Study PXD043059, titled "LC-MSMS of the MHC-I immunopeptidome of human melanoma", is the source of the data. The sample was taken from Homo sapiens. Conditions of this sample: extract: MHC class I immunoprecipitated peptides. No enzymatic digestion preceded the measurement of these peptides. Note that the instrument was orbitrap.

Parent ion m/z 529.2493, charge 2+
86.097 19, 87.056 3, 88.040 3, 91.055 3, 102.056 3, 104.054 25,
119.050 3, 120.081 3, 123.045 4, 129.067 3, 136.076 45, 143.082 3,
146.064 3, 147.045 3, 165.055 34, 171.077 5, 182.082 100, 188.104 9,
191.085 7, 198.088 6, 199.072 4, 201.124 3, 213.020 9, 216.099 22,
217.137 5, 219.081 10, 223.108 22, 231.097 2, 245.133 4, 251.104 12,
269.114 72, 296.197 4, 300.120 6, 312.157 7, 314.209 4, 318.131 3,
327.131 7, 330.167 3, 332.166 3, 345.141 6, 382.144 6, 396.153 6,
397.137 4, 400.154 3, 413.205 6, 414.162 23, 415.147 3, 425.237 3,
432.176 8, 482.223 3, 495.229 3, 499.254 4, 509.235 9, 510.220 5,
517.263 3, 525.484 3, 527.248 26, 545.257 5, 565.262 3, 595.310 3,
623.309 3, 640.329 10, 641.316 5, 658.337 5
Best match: NTESILMSY 99%
Molecular formula: C45H72N10O17S
Monoisotopic mass: 1056.4798 Da
Error: +4.0 ppm
Explained intensity: 77%
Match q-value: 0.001
Protein: WW domain-binding protein 2 (WBP2, Q969T9)
Organism: Homo sapiens
Precursor neutral mass: 1056.484 Da
Peak labels: y1 at 182.082, y2 at 269.114, y3 at 400.154, b2 at 216.099, b3 at 345.141, b4 at 432.176, b5 at 545.257, b6 at 658.337, y2-H2O at 251.104, y3-H2O at 382.144, y4-H2O at 495.229, b2-H2O at 198.088, b2-NH3 at 199.072, b3-H2O at 327.131, b4-H2O at 414.162, b4-NH3 at 415.147, b5-H2O at 527.248, b6-H2O at 640.329, b6-NH3 at 641.316, a1 at 87.056, a2 at 188.104, a5 at 517.263, int MS-CO at 191.085, int SI at 201.124, int LM-CO at 217.137, int MS at 219.081, int TE at 231.097, int LM at 245.133, int SIL-H2O at 296.197, int TES-H2O at 300.120, int ESI-H2O at 312.157, int SIL at 314.209, int TES at 318.131, int ESI at 330.167, int LMS at 332.166, L/I immonium at 86.097, E immonium at 102.056, M immonium at 104.054, Y immonium at 136.076